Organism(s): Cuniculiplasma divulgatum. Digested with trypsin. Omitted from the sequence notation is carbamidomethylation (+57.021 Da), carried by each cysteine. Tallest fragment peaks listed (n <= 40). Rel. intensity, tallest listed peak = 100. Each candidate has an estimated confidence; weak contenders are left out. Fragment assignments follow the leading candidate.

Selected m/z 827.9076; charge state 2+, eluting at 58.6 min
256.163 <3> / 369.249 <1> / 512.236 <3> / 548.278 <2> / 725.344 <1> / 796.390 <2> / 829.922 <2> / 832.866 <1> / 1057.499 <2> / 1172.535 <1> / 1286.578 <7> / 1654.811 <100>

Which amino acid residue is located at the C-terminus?
Lysine, K.

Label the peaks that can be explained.
512.236 -> y4 | 725.344 -> y6 | 796.390 -> y7 | 1057.499 -> y9 | 1172.535 -> y10 | 1286.578 -> y11 | 256.163 -> b3 | 369.249 -> b4 | 1654.811 -> parent

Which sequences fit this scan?
AALLNDNFANVYDSK
Match confidence: 99%

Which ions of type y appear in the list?
y4, y6, y7, y9, y10 and y11.

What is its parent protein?
Small ribosomal subunit protein eS8 (rps8e, A0A1R4A6K2), residues 54 to 68.

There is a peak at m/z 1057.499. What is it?
Identity of m/z 1057.499: y9 - the last 9 residues (NFANVYDSK), charge 1+.